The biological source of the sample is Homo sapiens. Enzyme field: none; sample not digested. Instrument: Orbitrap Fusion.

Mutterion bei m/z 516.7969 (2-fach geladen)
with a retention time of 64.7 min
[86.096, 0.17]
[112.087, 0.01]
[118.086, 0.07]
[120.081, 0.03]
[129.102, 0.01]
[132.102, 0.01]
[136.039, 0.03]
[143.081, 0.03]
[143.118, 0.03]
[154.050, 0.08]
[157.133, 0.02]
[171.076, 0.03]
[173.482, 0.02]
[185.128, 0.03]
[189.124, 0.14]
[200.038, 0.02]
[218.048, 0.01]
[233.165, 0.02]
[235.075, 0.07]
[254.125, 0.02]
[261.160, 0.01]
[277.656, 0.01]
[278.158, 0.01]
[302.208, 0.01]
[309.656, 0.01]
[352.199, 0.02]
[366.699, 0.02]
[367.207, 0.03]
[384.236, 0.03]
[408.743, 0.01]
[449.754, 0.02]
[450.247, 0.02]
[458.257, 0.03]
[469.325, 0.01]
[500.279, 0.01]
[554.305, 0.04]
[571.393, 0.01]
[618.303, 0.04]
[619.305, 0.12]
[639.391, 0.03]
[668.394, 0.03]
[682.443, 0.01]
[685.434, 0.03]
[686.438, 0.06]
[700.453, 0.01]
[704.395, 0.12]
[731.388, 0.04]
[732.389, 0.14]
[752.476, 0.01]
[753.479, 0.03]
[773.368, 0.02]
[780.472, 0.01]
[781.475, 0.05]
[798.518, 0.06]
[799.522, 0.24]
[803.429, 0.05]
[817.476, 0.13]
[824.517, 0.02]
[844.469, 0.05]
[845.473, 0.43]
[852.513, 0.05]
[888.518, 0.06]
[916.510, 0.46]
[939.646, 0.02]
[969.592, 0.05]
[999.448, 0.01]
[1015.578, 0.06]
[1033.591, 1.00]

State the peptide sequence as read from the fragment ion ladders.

The precursor at m/z 516.7969 with charge 2+ has a neutral mass of 1031.579 Da.

y ladder as read from the C-terminus, with water plus a proton (19.018) as the base:
y1 118.086: +99.068 = V
y2 189.124: +71.038 = A
y3 302.208: +113.084 = L/I
y5 571.393: +269.185 = a gap that may be L/I + R (this step gives no order)
y6 685.434: +114.041 = N
y7 798.518: +113.084 = L/I
Delta mass, final y ion to intact peptide (MH+): 234.07 = a gap that may be C + M, or M(+15.99) + S (this step gives no order)

For the b series, read from the N-terminus and start from a proton (1.007):
b2 235.075: +234.068 = a gap that may be C + M, or M(+15.99) + S (this step gives no order)
b(n) 618.303: +383.228 = an unread stretch
b(n) 731.388: +113.085 = L/I
b(n) 844.469: +113.081 = L/I
From the last b ion to the whole peptide (MH+ - H2O): 170.11 = a gap that may be A + V, or G + L/I (this step gives no order)

Given the precursor mass, the b ion at 618.303 and the y ion at 571.393 break bonds that are 156.10 apart: R

Result: <gap 234.068>LNRLLAV, incomplete where a mass is shown. Any L could be I.

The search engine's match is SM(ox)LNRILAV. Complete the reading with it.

SM(ox) weighs 234.067, for the gap of 234.068.
Calculated mass 1031.580 Da; observed 1031.579 Da.

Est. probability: 99%
Fragment matches:
86.10 → imm. L/I
189.12 → y2
118.09 → y1
235.08 → b2
798.52 → y7
844.47 → b7
731.39 → b6
554.31 → b5-CH4SO
618.30 → b5
458.26 → b8^2+
171.08 → b2-CH4SO
685.43 → y6
780.47 → b7-CH4SO
309.66 → b5^2+
571.39 → y5
302.21 → y3
112.09 → imm. R-NH3